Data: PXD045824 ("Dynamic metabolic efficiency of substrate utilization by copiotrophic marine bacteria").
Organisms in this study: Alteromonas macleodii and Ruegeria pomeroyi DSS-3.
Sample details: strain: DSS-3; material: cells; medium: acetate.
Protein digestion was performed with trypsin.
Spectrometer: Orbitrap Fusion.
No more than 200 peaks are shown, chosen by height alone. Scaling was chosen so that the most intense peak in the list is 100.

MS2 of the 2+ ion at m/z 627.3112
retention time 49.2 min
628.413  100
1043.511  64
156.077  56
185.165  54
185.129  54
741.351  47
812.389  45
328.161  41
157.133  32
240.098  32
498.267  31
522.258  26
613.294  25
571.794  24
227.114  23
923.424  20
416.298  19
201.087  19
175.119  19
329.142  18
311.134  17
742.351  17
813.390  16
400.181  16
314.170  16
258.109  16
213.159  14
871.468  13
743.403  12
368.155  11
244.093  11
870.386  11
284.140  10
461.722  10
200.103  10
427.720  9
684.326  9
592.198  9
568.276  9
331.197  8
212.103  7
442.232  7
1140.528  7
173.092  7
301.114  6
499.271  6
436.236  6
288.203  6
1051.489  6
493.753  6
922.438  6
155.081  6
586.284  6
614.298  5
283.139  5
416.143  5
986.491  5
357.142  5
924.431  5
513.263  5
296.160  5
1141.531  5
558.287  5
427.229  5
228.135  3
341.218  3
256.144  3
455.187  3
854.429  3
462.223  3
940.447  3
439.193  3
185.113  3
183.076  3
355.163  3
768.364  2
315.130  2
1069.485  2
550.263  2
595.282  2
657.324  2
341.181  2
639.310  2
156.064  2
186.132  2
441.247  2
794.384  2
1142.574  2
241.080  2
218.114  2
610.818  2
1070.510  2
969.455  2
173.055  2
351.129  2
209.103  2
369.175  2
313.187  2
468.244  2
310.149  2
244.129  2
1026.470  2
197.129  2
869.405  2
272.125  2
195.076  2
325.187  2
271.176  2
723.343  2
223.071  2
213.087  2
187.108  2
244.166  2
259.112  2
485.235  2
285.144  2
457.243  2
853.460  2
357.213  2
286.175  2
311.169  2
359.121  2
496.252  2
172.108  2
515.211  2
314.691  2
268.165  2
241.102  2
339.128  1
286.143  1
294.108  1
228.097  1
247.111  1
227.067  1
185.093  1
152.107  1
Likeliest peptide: IAEQAGADGITAH 0.50; else LAEQAGADGITAH 0.50
These differ only by I and L, which have the same mass.
Fragment ions for the first candidate:
internal TA-18	155.081
y1	156.077
a2	157.133
internal QA-28	172.108
internal DG	173.055
internal TA	173.092
internal AE-18	183.076
b2	185.129
b2 isotope	186.132
internal QA	200.103
internal AE	201.087
y2-18	209.103
y2	227.114
internal EQ-18	240.098
internal EQ-18 isotope	241.102
internal GAD	244.093
internal EQ	258.109
internal EQ isotope	259.112
a3	286.175
b3-18	296.160
internal GADG	301.114
y3-18	310.149
b3	314.170
internal AGAD	315.130
y3	328.161
internal AEQA	400.181
y4	441.247
b4	442.232
y10-18^2	461.722
y10-18^2 isotope	462.223
y5	498.267
y5 isotope	499.271
b5	513.263
y6-18	595.282
y6	613.294
y6 isotope	614.298
y7	684.326
y8-18	723.343
y8	741.351
y8 isotope	742.351
y9-18	794.384
y9	812.389
y9 isotope	813.390
y10-18	922.438
y10-17	923.424
y10-17 isotope	924.431
y10	940.447
y11-18	1051.489
y11	1069.485
y12	1140.528
y12 isotope	1141.531